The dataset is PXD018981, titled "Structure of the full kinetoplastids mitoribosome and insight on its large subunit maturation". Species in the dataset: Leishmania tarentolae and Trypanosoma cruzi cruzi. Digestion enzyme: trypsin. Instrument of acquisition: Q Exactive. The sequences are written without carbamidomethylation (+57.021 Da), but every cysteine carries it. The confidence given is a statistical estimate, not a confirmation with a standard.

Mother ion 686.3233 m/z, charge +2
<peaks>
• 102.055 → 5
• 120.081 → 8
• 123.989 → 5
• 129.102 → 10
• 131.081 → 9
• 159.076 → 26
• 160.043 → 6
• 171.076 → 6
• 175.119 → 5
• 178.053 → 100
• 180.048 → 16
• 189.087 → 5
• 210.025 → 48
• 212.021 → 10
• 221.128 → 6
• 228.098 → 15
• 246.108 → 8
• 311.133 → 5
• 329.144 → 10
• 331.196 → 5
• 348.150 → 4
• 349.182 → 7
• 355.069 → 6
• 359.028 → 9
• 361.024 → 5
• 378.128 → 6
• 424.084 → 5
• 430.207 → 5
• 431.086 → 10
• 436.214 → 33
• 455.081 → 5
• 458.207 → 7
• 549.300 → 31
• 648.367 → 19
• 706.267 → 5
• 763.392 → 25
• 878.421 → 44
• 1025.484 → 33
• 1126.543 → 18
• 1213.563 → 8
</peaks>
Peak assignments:
imm F 120.081
a2 131.081
b2 159.076
internal ST-H2O 171.076
y1 175.119
internal ST 189.087
b3-H2O 228.098
b3 246.108
b4-H2O 329.144
y3 349.182
internal FDD 378.128
y4 436.214
y5 549.300
y6 648.367
b7-H2O 706.267
y7 763.392
y8 878.421
y9 1025.484
y10 1126.543
y11 1213.563
Matches: {"TGSTFDDVLSSSR": 0.99}
PTMs: none
Chemical formula: C56H90N16O24
Calculated monoisotopic mass: 1370.6314 Da
Mass error: +0.5 ppm
Cleavages seen: 10 of 12
Neutral mass: 1370.632 Da